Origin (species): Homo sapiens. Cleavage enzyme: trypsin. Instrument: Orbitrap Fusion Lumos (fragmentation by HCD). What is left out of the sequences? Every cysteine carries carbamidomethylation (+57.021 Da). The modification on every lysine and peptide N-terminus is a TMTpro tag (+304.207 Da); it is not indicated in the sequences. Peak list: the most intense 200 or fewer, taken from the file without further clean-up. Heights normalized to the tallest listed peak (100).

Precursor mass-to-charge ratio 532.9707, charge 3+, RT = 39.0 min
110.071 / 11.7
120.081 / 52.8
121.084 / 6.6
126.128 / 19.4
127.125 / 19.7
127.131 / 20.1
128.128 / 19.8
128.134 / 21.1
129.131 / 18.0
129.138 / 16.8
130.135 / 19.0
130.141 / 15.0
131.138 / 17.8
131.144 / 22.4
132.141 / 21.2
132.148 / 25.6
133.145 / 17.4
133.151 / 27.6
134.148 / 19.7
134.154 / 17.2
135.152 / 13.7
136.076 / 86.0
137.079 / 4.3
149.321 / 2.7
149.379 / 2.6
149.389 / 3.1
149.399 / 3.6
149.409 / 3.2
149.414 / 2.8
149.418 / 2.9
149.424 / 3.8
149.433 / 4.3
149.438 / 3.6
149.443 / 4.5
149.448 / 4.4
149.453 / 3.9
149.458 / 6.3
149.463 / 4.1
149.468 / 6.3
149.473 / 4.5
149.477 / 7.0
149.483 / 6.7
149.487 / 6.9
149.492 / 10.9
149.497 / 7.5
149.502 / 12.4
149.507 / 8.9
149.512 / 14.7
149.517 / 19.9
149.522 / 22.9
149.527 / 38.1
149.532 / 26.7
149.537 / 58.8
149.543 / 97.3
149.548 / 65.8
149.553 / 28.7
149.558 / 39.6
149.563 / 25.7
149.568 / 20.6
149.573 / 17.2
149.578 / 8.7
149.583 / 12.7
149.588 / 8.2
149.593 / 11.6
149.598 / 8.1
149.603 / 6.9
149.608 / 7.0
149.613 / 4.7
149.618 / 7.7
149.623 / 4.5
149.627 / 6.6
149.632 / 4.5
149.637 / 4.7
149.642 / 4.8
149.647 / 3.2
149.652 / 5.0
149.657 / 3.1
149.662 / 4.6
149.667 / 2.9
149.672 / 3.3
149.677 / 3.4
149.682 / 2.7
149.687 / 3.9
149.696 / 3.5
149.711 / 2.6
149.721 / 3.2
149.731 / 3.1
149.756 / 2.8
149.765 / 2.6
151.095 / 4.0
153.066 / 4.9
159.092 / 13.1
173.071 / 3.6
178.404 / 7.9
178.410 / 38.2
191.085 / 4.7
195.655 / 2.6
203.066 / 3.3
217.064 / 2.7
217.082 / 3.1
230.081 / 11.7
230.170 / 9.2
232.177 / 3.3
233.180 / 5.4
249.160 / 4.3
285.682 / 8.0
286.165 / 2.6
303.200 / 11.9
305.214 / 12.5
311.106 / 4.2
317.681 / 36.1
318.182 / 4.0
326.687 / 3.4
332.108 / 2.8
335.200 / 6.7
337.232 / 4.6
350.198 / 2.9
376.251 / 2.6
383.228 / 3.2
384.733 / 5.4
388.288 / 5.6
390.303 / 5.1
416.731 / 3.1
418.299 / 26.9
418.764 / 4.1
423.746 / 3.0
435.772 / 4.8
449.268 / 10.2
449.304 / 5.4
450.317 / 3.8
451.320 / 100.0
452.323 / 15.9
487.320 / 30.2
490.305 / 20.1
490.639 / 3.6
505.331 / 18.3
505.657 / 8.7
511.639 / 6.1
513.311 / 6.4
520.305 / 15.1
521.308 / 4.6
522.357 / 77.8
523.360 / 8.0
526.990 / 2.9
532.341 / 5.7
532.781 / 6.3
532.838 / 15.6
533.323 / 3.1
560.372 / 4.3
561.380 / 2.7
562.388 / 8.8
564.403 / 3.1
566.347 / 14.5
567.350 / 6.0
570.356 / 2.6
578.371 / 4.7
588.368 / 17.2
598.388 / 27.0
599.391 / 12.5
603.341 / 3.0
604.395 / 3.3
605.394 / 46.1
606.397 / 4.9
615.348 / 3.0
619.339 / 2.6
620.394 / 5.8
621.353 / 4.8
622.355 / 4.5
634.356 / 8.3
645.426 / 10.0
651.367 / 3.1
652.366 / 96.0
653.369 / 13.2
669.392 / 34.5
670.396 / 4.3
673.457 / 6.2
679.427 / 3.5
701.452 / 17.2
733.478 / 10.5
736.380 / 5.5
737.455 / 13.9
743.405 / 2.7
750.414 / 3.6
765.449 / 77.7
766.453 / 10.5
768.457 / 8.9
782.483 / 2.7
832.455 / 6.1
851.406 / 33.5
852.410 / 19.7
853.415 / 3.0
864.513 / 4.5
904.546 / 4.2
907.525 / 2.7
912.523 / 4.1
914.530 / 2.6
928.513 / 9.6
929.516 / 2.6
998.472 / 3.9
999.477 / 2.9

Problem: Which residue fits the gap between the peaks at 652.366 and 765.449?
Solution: It works out to 113.083, which fits leucine or isoleucine (L/I) (residue mass 113.084).

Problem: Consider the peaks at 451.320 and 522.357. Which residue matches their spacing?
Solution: Observed difference: 71.037. Matching residue: alanine (A). Residue mass: 71.037.

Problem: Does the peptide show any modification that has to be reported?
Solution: Yes. What should be reported: oxidation on M3 and oxidation on M6.

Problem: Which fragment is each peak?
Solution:
451.320,y1 +K
522.357,y2 +A
669.392,y3 +M(+15.99)
335.200,y3²⁺
832.455,y4 +Y
416.731,y4²⁺
418.299,b1 +I
505.331,b2 +S
652.366,b3 +M(+15.99)
765.449,b4 +L
928.513,b5 +Y
605.394,y3-CH4SO
303.200,y3-CH4SO²⁺
326.687,y3-NH3²⁺
768.457,y4-CH4SO
384.733,y4-CH4SO²⁺
487.320,b2-H2O
588.368,b3-CH4SO
634.356,b3-H2O
701.452,b4-CH4SO
864.513,b5-CH4SO
390.303,a1
737.455,a4
511.639,prec-CH4SO³⁺
136.076,imm. Y
305.214,whole tag
126.128,tag reporter
127.125,tag reporter
127.131,tag reporter
128.128,tag reporter
128.134,tag reporter
129.131,tag reporter
129.138,tag reporter
130.135,tag reporter
130.141,tag reporter
131.138,tag reporter
131.144,tag reporter
132.141,tag reporter
132.148,tag reporter
133.145,tag reporter
133.151,tag reporter
134.148,tag reporter
134.154,tag reporter
135.152,tag reporter
137.079,imm. Y iso1
452.323,y1 iso1
523.360,y2 iso1
606.397,y3-CH4SO iso1
653.369,b3 iso1
670.396,y3 iso1
766.453,b4 iso1
929.516,b5 iso1

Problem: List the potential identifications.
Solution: ISM(+15.99)LYM(+15.99)AK
Reliability: very strong

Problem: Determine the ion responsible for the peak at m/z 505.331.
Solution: The annotation at m/z 505.331 is b2, which stands for the first 2 residues (IS), charge 1+.

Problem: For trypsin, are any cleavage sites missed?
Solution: It has none.

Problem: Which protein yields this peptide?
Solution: Shootin-1 (SHTN1, A0MZ66), residues 100 to 107.